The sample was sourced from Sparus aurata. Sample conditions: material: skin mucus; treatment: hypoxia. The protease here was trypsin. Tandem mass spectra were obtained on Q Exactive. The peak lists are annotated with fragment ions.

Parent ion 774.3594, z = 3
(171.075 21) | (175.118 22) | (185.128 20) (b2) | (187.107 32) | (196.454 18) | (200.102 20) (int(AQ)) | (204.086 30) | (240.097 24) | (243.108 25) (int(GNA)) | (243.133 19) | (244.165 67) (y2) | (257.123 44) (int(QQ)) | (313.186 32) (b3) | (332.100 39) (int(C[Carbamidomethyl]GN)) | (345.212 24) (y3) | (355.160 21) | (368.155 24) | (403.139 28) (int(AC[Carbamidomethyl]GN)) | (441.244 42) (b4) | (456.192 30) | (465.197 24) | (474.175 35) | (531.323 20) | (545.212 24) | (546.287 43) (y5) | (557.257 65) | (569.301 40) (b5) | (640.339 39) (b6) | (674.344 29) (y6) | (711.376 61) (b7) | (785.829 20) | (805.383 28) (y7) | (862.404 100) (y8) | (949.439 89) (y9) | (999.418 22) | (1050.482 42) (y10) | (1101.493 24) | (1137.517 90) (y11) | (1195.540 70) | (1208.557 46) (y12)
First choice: LAQQQAAC[Carbamidomethyl]GNAASTSGMQSNTPK
Probability: 99%
Modified residues: carbamidomethylation on C8
Elemental formula: C91H153N31O36S2
Share of listed intensity explained: 64%
Bonds covered: 16 of 22
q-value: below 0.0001
Measured neutral mass: 2320.056 Da